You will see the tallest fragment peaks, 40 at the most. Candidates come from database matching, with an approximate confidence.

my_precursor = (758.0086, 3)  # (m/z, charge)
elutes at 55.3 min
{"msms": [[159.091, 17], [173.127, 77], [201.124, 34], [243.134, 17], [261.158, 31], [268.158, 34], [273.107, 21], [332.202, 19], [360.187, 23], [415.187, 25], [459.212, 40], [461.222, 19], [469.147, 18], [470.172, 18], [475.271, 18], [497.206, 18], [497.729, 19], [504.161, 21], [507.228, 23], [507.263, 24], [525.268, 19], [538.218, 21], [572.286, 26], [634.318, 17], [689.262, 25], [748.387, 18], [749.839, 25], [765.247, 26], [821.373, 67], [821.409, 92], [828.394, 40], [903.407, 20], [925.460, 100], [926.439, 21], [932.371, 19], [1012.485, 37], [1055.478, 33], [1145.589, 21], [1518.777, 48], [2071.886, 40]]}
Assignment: SIEELSDWDGQSPPTMSHQK
Confidence in the match: very likely
Alternative assignments: none found
Modifications: none; Intensity explained: 35%; Bond coverage: 7 of 19; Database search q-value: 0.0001
Assignments:
| m/z | ion |
|---|---|
| 828.394 | y7 |
| 925.460 | y8 |
| 1012.485 | y9 |
| 749.839 | y13 2+ |
| 2071.886 | y18 |
| 201.124 | b2 |
| 459.212 | b4 |
| 572.286 | b5 |
| 173.127 | a2 |
| 159.091 | immonium W |

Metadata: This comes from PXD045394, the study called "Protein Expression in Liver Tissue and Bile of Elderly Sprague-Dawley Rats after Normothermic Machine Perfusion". The sample comes from Rattus norvegicus. Conditions of this sample: strain: Sprague-Dawley; material: liver tissue. Proteolytic enzyme: trypsin. Instrument of acquisition: impact II.